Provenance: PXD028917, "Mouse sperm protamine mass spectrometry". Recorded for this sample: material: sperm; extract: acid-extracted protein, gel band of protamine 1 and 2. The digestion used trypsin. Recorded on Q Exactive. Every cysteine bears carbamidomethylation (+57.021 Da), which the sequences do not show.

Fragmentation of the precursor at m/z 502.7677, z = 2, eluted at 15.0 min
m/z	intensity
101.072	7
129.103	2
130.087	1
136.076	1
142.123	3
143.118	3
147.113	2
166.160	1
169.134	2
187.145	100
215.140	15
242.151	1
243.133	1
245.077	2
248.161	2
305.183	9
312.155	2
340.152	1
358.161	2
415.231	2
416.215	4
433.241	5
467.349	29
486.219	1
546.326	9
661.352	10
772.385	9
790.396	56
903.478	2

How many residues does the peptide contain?
Residue count: 9.

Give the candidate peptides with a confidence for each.
TIEDIQGTK, firm

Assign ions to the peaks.
101.07 Q immonium | 129.10 y1-H2O | 130.09 y1-NH3 | 147.11 y1 | 187.15 a2 | 215.14 b2 | 242.15 int IQ | 243.13 int IE | 245.08 int ED | 248.16 y2 | 305.18 y3 | 340.15 int IED-H2O | 358.16 int IED | 415.23 y4-H2O | 416.22 y4-NH3 | 433.24 y4 | 486.22 int EDIQ | 546.33 y5 | 661.35 y6 | 772.39 y7-H2O | 790.40 y7 | 903.48 y8

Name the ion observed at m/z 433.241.
m/z 433.241 is identified as y4, representing the last 4 residues (QGTK), charge 1+.

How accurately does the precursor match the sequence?
The calculated m/z is 502.7666, so the error is +2.2 ppm.

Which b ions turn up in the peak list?
b2.